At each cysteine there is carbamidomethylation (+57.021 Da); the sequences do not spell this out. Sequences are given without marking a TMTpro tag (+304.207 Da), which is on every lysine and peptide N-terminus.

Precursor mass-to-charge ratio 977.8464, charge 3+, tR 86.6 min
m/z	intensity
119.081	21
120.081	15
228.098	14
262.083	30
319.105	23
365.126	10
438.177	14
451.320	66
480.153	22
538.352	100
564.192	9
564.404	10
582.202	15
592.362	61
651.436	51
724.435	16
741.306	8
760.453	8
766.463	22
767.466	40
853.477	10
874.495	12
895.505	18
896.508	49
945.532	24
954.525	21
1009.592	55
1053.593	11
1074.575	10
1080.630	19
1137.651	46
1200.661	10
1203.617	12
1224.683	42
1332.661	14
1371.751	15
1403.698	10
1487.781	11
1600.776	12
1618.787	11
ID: STVPANAEEEAQSLFVTECIK (firm, 99%)
Calculated monoisotopic mass: 2930.5192 Da; Precursor mass error: -0.6 ppm; Cleavages seen: 16 of 20; Species: Rattus norvegicus; Order not shown by the fragments: S1-V3, P4-A5, Q12-S13
Labelled peaks:
119.081	21	unknown
120.081	15	immonium F
228.098	14	unknown
262.083	30	unknown
319.105	23	unknown
365.126	10	unknown
438.177	14	unknown
451.320	66	y1
480.153	22	unknown
538.352	100	unknown
564.192	9	unknown
564.404	10	y2
582.202	15	unknown
592.362	61	b3
651.436	51	unknown
724.435	16	y3
741.306	8	unknown
760.453	8	b5
766.463	22	unknown
767.466	40	unknown
853.477	10	y4
874.495	12	b6
895.505	18	unknown
896.508	49	unknown
945.532	24	b7
954.525	21	y5
1009.592	55	unknown
1053.593	11	y6
1074.575	10	b8
1080.630	19	unknown
1137.651	46	unknown
1200.661	10	y7
1203.617	12	b9
1224.683	42	unknown
1332.661	14	b10
1371.751	15	unknown
1403.698	10	b11
1487.781	11	unknown
1600.776	12	b13-H2O
1618.787	11	b13

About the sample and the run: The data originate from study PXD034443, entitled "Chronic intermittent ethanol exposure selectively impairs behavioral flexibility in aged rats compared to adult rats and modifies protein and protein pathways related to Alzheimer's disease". The sample material stems from Rattus norvegicus. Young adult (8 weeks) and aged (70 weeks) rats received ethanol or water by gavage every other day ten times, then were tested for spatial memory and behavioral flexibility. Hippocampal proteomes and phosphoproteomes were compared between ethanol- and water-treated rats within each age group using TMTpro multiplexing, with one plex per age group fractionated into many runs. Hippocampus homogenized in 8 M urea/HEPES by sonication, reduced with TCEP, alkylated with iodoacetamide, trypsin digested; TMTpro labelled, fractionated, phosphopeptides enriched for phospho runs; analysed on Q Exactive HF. Sample conditions: material: hippocampus; time: young adult (8 weeks old at start); tmt mix: ethanol gavage and water gavage rats; fraction: 18. The proteins were cleaved with trypsin. MS used: Q Exactive HF.